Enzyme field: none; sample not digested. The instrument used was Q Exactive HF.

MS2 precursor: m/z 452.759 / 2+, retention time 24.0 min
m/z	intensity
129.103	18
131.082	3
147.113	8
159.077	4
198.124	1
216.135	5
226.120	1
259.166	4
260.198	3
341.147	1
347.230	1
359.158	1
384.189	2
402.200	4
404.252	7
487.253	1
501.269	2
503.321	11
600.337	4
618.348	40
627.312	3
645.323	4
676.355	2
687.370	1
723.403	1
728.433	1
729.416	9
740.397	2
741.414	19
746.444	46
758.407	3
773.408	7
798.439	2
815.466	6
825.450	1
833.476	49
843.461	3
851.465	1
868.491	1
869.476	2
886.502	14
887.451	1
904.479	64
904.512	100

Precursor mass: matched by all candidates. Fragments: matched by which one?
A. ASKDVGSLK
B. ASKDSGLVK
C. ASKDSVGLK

Pick A, ASKDVGSLK. Ion matches (b and y): 13 for A, 8 for B and 10 for C.

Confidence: high, 99%
Matched peaks: 147.113: y1, 260.198: y2, 347.230: y3, 404.252: y4, 503.321: y5, 618.348: y6, 746.444: y7, 833.476: y8, 159.077: b2, 402.200: b4, 501.269: b5, 645.323: b7, 758.407: b8, 129.103: y1-H2O, 600.337: y6-H2O, 728.433: y7-H2O, 729.416: y7-NH3, 815.466: y8-H2O, 384.189: b4-H2O, 627.312: b7-H2O, 740.397: b8-H2O, 131.082: a2, 904.512: precursor, 198.124: SK-H2O internal, 216.135: SK internal, 359.158: DVGS internal